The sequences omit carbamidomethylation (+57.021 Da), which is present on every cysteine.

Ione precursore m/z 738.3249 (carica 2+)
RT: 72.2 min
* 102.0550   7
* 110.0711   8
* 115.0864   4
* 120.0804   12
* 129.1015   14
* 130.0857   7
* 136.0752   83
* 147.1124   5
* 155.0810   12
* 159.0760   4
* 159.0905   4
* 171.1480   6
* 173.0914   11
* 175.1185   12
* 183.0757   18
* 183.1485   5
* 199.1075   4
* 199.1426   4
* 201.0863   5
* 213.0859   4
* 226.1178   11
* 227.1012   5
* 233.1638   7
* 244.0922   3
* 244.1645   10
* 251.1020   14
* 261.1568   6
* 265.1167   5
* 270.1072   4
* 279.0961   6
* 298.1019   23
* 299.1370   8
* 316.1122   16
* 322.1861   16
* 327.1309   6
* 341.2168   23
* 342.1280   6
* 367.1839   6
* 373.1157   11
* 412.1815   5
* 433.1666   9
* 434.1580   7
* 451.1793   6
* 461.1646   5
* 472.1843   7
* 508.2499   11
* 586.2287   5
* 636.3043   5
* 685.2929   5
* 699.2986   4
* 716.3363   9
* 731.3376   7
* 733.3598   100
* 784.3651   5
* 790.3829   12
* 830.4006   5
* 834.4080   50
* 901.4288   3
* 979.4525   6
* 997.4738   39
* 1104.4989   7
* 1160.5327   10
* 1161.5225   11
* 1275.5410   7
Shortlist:
- EADYYTPQGEFR | 0.99
Elemental formula: C66H90N16O23 | Calculated monoisotopic mass: 1474.6365 Da | Matched intensity: 67% | Organism: Mytilus edulis | Observed mass: 1474.635 Da | Residues the ladder does not order: E1-A2, G9-E10
Ion assignments:
* 102.0550   7 (a(1))
* 110.0711   8 (unassigned)
* 115.0864   4 (unassigned)
* 120.0804   12 (F immonium)
* 129.1015   14 (unassigned)
* 130.0857   7 (unassigned)
* 136.0752   83 (Y immonium)
* 147.1124   5 (unassigned)
* 155.0810   12 (unassigned)
* 159.0760   4 (unassigned)
* 159.0905   4 (unassigned)
* 171.1480   6 (unassigned)
* 173.0914   11 (a(2))
* 175.1185   12 (y(1))
* 183.0757   18 (b(2)-H2O)
* 183.1485   5 (unassigned)
* 199.1075   4 (internal-TP)
* 199.1426   4 (unassigned)
* 201.0863   5 (b(2))
* 213.0859   4 (unassigned)
* 226.1178   11 (internal-PQ)
* 227.1012   5 (unassigned)
* 233.1638   7 (unassigned)
* 244.0922   3 (unassigned)
* 244.1645   10 (unassigned)
* 251.1020   14 (internal-DY-CO)
* 261.1568   6 (unassigned)
* 265.1167   5 (internal-YT)
* 270.1072   4 (unassigned)
* 279.0961   6 (internal-DY)
* 298.1019   23 (b(3)-H2O)
* 299.1370   8 (internal-YY-CO)
* 316.1122   16 (b(3))
* 322.1861   16 (y(2))
* 327.1309   6 (internal-YY)
* 341.2168   23 (unassigned)
* 342.1280   6 (unassigned)
* 367.1839   6 (y(6) 2+)
* 373.1157   11 (unassigned)
* 412.1815   5 (internal-PQGE)
* 433.1666   9 (unassigned)
* 434.1580   7 (unassigned)
* 451.1793   6 (unassigned)
* 461.1646   5 (b(4)-H2O)
* 472.1843   7 (unassigned)
* 508.2499   11 (y(4))
* 586.2287   5 (unassigned)
* 636.3043   5 (y(5))
* 685.2929   5 (unassigned)
* 699.2986   4 (unassigned)
* 716.3363   9 (y(6)-NH3)
* 731.3376   7 (unassigned)
* 733.3598   100 (y(6))
* 784.3651   5 (unassigned)
* 790.3829   12 (unassigned)
* 830.4006   5 (unassigned)
* 834.4080   50 (y(7))
* 901.4288   3 (unassigned)
* 979.4525   6 (y(8)-H2O)
* 997.4738   39 (y(8))
* 1104.4989   7 (unassigned)
* 1160.5327   10 (y(9))
* 1161.5225   11 (unassigned)
* 1275.5410   7 (unassigned)

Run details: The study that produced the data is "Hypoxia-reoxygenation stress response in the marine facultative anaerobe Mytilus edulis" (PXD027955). This sample is of Mytilus edulis origin. Recorded for this sample: material: digestive gland mitochondria; extract: phosphoprotein enrichment; treatment: hypoxia-reoxygenation (10 min anoxia, 15 min reoxygenation). The proteins underwent trypsin digestion. The data come from Q Exactive.